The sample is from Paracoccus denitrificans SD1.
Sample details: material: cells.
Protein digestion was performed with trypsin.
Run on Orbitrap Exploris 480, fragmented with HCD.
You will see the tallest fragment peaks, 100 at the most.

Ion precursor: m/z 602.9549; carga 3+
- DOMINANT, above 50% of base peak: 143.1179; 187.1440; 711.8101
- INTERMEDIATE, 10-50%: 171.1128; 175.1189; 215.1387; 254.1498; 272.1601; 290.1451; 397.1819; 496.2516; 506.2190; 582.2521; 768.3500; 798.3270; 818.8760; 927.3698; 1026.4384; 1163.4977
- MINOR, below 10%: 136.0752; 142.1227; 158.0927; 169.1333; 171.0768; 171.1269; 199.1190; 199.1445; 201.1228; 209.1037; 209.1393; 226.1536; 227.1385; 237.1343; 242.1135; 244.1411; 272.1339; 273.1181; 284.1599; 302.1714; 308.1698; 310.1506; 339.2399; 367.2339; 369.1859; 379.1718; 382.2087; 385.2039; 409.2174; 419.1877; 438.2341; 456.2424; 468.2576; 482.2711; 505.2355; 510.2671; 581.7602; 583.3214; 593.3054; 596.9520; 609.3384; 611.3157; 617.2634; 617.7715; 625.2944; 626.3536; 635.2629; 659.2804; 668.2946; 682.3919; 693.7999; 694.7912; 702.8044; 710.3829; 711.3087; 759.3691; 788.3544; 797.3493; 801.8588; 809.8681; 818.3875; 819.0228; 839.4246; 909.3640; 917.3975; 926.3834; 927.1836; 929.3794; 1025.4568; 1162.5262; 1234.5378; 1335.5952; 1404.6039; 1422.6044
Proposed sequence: GITISTAHVEYESEN[+0.9840]R
Posterior probability: 99%
Close rivals: none
Modifications: deamidation on N15; Calculated monoisotopic mass: 1805.8432 Da; Mass error: -0.2 ppm; Bond coverage: 14 of 15; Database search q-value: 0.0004; Source protein: Elongation factor Tu (tuf1, A1B002); Position in protein: 55-70; Species: Paracoccus denitrificans; Measured neutral mass: 1805.843 Da; Stretches of unproven order: G1-I2
Matched peaks: a2+ 143.1179 | y12++ 711.8101 | internal-IT-CO 187.1440 | y7+ 927.3698 | y8+ 1026.4384 | y14++ 818.8760 | b2+ 171.1128 | y9++ 582.2521 | y13++ 768.3500 | b3+ 272.1601 | y6+ 798.3270 | y9+ 1163.4977 | b3-H2O+ 254.1498 | y1+ 175.1189 | y4+ 506.2190 | internal-STAH 397.1819 | internal-IT 215.1387 | y2+ 290.1451 | y11++ 668.2946 | y10++ 617.7715 | y5+ 635.2629 | y12-H2O++ 702.8044 | y12+ 1422.6044 | y10+ 1234.5378 | internal-HV 237.1343 | internal-AH 209.1037 | y14-H2O++ 809.8681 | parent-H2O+++ 596.9520 | internal-TAH 310.1506 | b4-H2O+ 367.2339 | internal-HV-CO 209.1393 | b8-H2O++ 382.2087 | y7-H2O+ 909.3640 | internal-TIS-H2O 284.1599 | y2-H2O+ 272.1339 | internal-TIS 302.1714 | b7-H2O+ 626.3536 | immonium Y 136.0752 | internal-AHV 308.1698 | internal-TAHV 409.2174 | y1-NH3+ 158.0927 | y2-NH3+ 273.1181 | y3+ 419.1877 | internal-IS 201.1228 | y12-H2O+ 1404.6039